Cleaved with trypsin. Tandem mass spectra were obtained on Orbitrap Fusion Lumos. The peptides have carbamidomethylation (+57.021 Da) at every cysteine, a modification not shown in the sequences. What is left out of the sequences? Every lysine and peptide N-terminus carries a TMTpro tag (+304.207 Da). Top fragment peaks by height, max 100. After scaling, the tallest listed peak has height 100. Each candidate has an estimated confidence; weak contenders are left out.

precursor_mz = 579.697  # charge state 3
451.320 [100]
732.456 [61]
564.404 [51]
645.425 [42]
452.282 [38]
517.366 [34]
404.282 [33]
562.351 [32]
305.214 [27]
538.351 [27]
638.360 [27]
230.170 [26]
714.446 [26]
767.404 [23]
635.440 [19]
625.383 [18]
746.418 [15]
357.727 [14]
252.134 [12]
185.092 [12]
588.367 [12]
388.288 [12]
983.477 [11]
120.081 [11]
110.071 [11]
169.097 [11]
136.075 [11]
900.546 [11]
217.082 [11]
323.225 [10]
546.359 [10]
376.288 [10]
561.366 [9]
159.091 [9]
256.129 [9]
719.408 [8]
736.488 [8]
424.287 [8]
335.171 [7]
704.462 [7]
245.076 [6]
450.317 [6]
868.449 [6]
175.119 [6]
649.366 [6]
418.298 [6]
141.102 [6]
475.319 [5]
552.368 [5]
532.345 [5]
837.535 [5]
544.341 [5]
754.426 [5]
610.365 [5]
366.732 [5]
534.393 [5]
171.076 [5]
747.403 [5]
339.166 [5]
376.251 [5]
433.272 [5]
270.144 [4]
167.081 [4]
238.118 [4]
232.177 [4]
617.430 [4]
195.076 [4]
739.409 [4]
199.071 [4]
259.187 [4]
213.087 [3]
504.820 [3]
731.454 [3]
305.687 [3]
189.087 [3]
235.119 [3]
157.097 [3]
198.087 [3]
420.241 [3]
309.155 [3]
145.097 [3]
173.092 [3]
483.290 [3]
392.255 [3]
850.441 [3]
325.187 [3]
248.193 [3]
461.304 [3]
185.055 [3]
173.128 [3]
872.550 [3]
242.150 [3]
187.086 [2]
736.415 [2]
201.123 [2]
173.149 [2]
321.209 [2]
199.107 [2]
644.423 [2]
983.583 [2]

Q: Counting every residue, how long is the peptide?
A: Residues: 11.

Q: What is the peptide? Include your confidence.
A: VLQSPATTALK
Confidence in the match: near certain

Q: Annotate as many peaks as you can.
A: y1 451.320, y2 564.404, y3 635.440, y4 736.488, y5 837.535, b1 404.282, b2 517.366, b3 645.425, b4 732.456, b6 900.546, b4-H2O 714.446, b7-H2O 983.583, a1 376.288, a3 617.430, a4 704.462, a6 872.550, int(SPA-H2O) 238.118, int(PAT-H2O) 252.134, int(SPA) 256.129, int(PAT) 270.144, intact tag 305.214

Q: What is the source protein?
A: Polyribonucleotide nucleotidyltransferase 1, mitochondrial (Pnpt1, Q8K1R3), residues 751 to 761.